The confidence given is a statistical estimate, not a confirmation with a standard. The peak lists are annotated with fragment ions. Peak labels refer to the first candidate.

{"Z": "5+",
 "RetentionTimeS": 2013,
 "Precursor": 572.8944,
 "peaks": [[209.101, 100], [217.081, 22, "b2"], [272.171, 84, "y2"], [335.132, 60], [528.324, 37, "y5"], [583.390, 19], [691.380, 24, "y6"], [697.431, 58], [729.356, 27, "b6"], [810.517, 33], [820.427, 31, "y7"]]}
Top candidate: DTLRDQVDTEKFTSYLKEYGAKPR
How sure: probable
Theoretical neutral mass: 2859.4403 Da
Matched intensity: 45%
Cleavages seen: 6 of 23
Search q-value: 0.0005
Protein: Venom protein (A0A646QEX9)
Precursor neutral mass: 2859.436 Da
Residues whose order the peaks leave open: D1-T2, L3-Q6, V7-K17, G20-K22, P23-R24

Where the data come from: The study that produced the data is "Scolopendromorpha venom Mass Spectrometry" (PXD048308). The sample: organism: Hemiscolopendra marginata; material: whole venom; extract: tryptic digest with spiked E. coli protein standards. The digest was prepared with trypsin. Which instrument? Q Exactive HF.